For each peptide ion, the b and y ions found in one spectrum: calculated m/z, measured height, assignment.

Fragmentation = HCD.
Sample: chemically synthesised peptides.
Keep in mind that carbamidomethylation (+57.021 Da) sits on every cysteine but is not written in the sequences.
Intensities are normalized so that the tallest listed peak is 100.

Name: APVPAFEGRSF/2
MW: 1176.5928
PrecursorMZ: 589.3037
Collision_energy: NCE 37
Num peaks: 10
169.097 73 b2
253.118 1 y2
268.166 6 b3
455.725 11 y8++
466.241 17 y4
595.283 11 y5
742.352 28 y6
813.389 29 y7
910.442 100 y8
1009.510 10 y9

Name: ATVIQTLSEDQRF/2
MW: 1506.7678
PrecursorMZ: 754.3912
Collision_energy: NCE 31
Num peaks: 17
173.092 14 b2
272.160 30 b3
322.187 7 y2
385.245 23 b4
450.246 58 y3
513.303 3 b5
562.273 4 y9++
565.273 14 y4
614.351 6 b6
618.815 1 y10++
694.315 20 y5
781.348 88 y6
894.432 49 y7
995.479 100 y8
1123.538 90 y9
1236.622 38 y10
1335.690 6 y11

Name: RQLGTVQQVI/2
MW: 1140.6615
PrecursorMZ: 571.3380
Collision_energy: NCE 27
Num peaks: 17
132.102 8 y1
231.170 20 y2
285.167 5 b2
328.198 13 b6++
359.229 5 y3
392.227 34 b7++
398.251 7 b3
455.272 4 b4
456.257 54 b8++
487.287 1 y4
505.791 18 b9++
556.320 22 b5
586.356 1 y5
655.389 57 b6
783.447 57 b7
911.506 100 b8
1010.574 12 b9

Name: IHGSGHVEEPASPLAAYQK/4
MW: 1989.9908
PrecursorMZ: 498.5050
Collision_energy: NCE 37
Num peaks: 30
147.113 15 y1
251.150 53 b2
255.140 2 y4++
275.171 21 y2
290.658 1 y5++
295.146 14 b6++
308.172 5 b3
344.680 10 b7++
395.204 5 b4
395.727 22 y7++
401.191 2 b12+++
409.201 33 b8++
438.235 35 y3
439.243 8 y8++
452.225 3 b5
473.723 100 b9++
509.272 37 y4
522.249 44 b10++
557.767 30 b11++
580.309 94 y5
589.284 23 b6
601.283 20 b12++
649.810 2 b13++
688.353 17 b7
693.393 31 y6
790.446 19 y7
817.395 15 b8
877.478 3 y8
946.438 43 b9
1114.528 2 b11

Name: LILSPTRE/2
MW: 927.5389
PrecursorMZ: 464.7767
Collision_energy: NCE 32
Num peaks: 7
227.175 23 b2
251.635 5 y4++
340.259 2 b3
502.262 23 y4
589.294 37 y5
702.378 100 y6
815.462 6 y7

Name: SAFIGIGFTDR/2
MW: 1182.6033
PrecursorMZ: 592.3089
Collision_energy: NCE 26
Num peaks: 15
159.076 5 b2
175.119 3 y1
306.145 46 b3
391.194 2 y3
419.229 6 b4
439.740 3 y8++
476.250 8 b5
513.274 6 y9++
538.262 7 y4
589.334 3 b6
595.283 45 y5
708.367 14 y6
765.389 100 y7
878.473 28 y8
1025.542 6 y9

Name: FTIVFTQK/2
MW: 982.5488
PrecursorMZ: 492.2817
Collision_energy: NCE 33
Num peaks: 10
147.113 23 y1
249.123 48 b2
275.171 25 y2
362.207 3 b3
376.219 56 y3
461.276 8 b4
523.287 82 y4
622.356 94 y5
735.440 100 y6
836.488 40 y7

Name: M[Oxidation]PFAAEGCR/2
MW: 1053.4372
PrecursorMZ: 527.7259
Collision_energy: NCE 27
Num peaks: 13
175.119 7 y1
245.095 33 b2
296.629 5 y5++
392.171 59 y3
405.682 10 y7++
454.208 32 y8++
463.201 17 b4
521.214 39 y4
534.238 6 b5
592.251 97 y5
663.288 100 y6
810.356 72 y7
907.409 35 y8

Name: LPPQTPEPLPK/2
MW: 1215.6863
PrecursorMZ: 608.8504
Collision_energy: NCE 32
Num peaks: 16
147.113 2 y1
211.144 18 b2
244.166 29 y2
436.255 1 b4
454.302 12 y4
503.782 18 y9++
537.303 2 b5
552.308 100 y10++
680.398 12 y6
763.398 7 b7
781.445 9 y7
860.451 11 b8
909.504 3 y8
973.535 3 b9
1006.557 64 y9
1103.609 2 y10

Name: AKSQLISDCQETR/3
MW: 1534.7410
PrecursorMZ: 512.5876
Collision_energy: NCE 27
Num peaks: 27
175.119 7 y1
200.139 9 b2
264.661 6 b5++
267.138 2 y4++
276.167 24 y2
287.171 2 b3
321.203 5 b6++
347.153 21 y5++
364.719 6 b7++
404.666 9 y6++
405.209 40 y3
415.230 14 b4
422.232 3 b8++
448.182 20 y7++
502.247 3 b9++
504.724 9 y8++
528.314 82 b5
533.268 51 y4
641.398 32 b6
693.298 36 y5
728.430 6 b7
732.859 2 y12++
808.325 31 y6
843.457 14 b8
895.357 100 y7
1003.488 2 b9
1008.441 4 y8